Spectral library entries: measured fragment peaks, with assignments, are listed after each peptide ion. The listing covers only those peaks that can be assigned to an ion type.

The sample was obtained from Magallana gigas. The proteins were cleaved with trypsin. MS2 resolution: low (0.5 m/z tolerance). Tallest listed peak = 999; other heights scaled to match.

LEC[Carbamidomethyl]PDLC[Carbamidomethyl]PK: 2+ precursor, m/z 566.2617
215.13 : 71 a2+
243.18 : 120 b2+
244.19 : 76 y2+
403.25 : 322 b3+
404.28 : 100 y3+
445.34 : 999 y7++
557.50 : 533 precursor-H2O++
729.40 : 563 y6+
730.41 : 222 y6+ iso1
888.36 : 112 b7+
889.38 : 457 y7+
890.35 : 151 y7+ iso1
Probability correct: 99%

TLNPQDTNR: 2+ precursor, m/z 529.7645
187.17 : 156 a2+
215.16 : 151 b2+
329.25 : 120 b3+
390.30 : 34 y3+
422.88 : 805 y7++
487.32 : 65 y4-H2O+
505.29 : 41 y4+
520.40 : 260 precursor-H2O++
615.37 : 56 y5-H2O+
669.31 : 106 b6+
730.33 : 999 y6+
731.31 : 288 y6+ iso1
844.35 : 569 y7+
845.32 : 198 y7+ iso1
Probability correct: 99%